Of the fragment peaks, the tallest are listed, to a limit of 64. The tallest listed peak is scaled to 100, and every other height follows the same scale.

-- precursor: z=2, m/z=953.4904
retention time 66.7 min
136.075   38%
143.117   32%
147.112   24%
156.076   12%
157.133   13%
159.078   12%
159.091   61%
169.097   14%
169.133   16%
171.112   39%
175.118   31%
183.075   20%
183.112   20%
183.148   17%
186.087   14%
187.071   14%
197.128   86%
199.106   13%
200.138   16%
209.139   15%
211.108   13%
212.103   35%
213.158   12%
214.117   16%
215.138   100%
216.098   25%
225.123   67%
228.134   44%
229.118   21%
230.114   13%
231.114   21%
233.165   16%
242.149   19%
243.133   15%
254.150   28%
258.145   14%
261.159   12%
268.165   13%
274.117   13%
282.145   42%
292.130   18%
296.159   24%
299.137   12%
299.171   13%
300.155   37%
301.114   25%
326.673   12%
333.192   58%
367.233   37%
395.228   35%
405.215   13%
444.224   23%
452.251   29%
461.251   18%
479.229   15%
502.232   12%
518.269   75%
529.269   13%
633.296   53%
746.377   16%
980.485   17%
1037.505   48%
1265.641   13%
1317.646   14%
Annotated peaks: 143.117 is int. IG-CO; 147.112 is y1; 159.091 is imm(W); 171.112 is int. IG; 186.087 is int. GQ; 200.138 is int. NI-CO; 212.103 is int. GAT-H2O; 215.138 is a2; 216.098 is int. TN; 225.123 is b2-H2O; 228.134 is int. NI; 229.118 is int. IN[Deamidated]; 230.114 is int. GAT; 233.165 is int. FI-CO; 242.149 is int. LGA; 243.133 is b2; 258.145 is int. IGS; 261.159 is int. FI; 274.117 is int. GSF-H2O; 282.145 is b3-H2O; 292.130 is int. GSF; 299.171 is int. GLGA; 300.155 is b3; 301.114 is int. N[Deamidated]GQ; 333.192 is y2; 395.228 is b4-H2O; 405.215 is int. IGSF; 444.224 is y3-NH3; 452.251 is b5-H2O; 461.251 is y3; 518.269 is y4; 633.296 is y5; 746.377 is y6; 980.485 is y8; 1037.505 is y9
Peptide call: EIGLGATNIGSFIN[Deamidated]GQWK
Confidence: very high
Mods: deamidation on N14
Elemental formula: C86H132N22O27
Calculated mass: 1904.9632 Da
Precursor mass error: +1.6 ppm
Share of listed intensity explained: 66%
Backbone bonds with an ion: 10 of 17
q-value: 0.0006
Observed mass: 1904.966 Da
Order not shown by the fragments: E1-I2, L4-I9, S11-F12

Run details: Digested with trypsin. Fragmentation used: HCD.